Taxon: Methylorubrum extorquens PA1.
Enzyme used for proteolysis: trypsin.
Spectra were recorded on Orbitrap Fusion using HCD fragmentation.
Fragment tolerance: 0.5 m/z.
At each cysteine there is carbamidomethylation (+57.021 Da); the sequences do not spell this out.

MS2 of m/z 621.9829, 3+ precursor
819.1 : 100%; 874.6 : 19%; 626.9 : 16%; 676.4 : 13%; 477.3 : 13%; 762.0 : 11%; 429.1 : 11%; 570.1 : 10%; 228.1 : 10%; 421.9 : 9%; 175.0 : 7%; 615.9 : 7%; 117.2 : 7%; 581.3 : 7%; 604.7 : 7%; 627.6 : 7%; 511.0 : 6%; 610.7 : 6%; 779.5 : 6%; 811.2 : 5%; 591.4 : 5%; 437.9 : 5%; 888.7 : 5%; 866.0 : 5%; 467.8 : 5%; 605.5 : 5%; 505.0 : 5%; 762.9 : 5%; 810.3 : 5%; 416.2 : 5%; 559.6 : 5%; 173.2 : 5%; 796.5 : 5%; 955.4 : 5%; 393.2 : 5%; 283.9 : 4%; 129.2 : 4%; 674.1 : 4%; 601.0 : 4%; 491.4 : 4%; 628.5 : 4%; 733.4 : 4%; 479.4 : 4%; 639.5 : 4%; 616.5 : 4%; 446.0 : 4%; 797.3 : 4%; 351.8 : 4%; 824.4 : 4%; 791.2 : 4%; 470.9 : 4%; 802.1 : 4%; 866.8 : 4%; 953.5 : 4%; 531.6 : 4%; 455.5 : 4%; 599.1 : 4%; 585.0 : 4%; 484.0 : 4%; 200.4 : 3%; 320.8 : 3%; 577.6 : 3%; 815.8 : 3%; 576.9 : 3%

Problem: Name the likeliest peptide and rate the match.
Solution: VQNGNVIADSGESYVRR 99%

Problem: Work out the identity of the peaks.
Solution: 175.0 (y1), 953.5 (y8), 477.3 (y8(2+)), 570.1 (y10(2+)), 626.9 (y11(2+)), 676.4 (y12(2+)), 733.4 (y13(2+)), 762.0 (y14(2+)), 819.1 (y15(2+)), 228.1 (b2), 796.5 (b8)

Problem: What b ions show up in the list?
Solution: b2 and b8.

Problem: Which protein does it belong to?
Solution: DUF1508 domain-containing protein (TK0001_3315, A0A2N9ARA9), residues 19 to 35 (not unique: other genes encoding it, 1).